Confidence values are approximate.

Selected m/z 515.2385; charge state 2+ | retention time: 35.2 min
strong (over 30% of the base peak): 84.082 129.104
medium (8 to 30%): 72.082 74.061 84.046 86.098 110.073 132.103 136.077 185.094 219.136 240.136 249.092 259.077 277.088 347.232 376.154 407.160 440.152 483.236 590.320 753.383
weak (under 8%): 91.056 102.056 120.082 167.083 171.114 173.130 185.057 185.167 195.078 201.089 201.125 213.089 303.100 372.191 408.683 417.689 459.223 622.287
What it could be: {"M(+15.99)EYGGEKSL": 0.99}
PTMs: oxidation on M1; Chemical formula: C43H68N10O17S; Protein: Lymphokine-activated killer T-cell-originated protein kinase (PBK, Q96KB5); Location: 115-123; Residues whose order the peaks leave open: M1-E2, G4-E6
Fragment annotation: 84.046 (imm(E-H2O)), 84.082 (imm(K-NH3)), 86.098 (imm(L/I)), 102.056 (imm(E)), 132.103 (y1), 136.077 (imm(Y)), 201.125 (y2-H2O), 213.089 (b2-CH4SO), 219.136 (y2), 249.092 (a2), 259.077 (b2-H2O), 277.088 (b2), 347.232 (y3), 372.191 (int(GGEK)), 376.154 (b3-CH4SO), 407.160 (int(EYGG)), 440.152 (b3), 483.236 (prec-CH4SO 2+), 590.320 (y6), 753.383 (y7)

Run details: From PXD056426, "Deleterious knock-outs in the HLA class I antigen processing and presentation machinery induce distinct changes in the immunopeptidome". Sample species: Homo sapiens. Sample details: strain: HAP1; material: cultured cells; extract: HLA class I immunopeptides (W6/32 immunoprecipitation). Which protease was used? None; the peptides were measured undigested. The measurements used Q Exactive HF as the mass spectrometer and HCD for fragmentation.